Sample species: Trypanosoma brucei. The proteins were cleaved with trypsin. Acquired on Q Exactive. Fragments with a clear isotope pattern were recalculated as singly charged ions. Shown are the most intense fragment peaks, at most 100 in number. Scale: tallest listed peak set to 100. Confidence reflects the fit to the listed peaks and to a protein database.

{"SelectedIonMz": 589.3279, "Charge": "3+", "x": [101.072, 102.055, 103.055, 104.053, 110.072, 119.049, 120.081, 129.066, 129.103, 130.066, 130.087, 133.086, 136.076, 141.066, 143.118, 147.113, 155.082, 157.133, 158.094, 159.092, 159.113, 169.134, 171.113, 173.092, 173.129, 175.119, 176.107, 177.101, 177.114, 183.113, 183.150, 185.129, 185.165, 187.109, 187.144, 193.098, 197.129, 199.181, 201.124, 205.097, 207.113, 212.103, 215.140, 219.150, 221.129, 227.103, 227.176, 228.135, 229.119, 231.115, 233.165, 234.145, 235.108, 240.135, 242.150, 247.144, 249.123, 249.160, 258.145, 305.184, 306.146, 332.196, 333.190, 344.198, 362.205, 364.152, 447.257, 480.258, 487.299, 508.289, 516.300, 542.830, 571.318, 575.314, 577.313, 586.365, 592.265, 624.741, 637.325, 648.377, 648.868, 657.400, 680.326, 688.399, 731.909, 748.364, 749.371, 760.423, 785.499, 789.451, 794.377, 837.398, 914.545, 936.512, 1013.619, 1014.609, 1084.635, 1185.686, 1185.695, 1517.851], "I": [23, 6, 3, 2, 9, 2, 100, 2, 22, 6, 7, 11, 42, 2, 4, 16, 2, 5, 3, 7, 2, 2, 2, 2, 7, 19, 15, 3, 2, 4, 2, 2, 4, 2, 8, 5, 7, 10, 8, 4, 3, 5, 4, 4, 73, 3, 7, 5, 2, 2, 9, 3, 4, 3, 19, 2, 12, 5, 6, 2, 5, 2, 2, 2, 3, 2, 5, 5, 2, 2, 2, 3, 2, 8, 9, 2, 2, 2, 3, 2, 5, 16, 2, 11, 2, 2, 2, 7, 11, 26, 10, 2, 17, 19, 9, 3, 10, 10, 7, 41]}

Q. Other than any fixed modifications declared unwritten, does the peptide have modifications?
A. Nope.

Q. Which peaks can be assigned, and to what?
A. 120.081: immonium F; 221.129: a2; 1517.851: y14; 101.072: immonium Q; 175.119: y1; 914.545: y8; 657.400: y6; 249.123: b2; 785.499: y7; 1084.635: y10; 1013.619: y9; 201.124: int(VE-CO); 1185.695: y11; 102.055: immonium E; 258.145: int(EK); 157.133: int(AI-CO); 648.868: y12-NH3++; 228.135: int(VQ); 306.146: b3; 205.097: int(FG); 143.118: int(AV-CO); 542.830: y10++; 177.101: int(FG-CO); 240.135: int(EK-H2O); 158.094: y1-NH3; 487.299: y4; 586.365: y5; 171.113: int(AV); 155.082: int(TA-H2O); 185.129: int(AI); 648.377: y12-H2O++; 173.092: int(TA); 231.115: b2-H2O; 229.119: int(VE)

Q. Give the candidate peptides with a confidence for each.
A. TFGFQTAVEKAVQAIR
Assignment confidence: 90%

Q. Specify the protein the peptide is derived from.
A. ATP-dependent 6-phosphofructokinase (pfk, O15648), residues 238 to 253.

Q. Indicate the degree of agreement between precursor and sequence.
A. The deviation from the calculated m/z of 589.3247 is +5.4 ppm.

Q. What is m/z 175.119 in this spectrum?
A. The peak at m/z 175.119 belongs to y1, i.e. the last residue (R), charge 1+.

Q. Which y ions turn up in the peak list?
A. y1, y4, y5, y6, y7, y8, y9, y10, y11 and y14.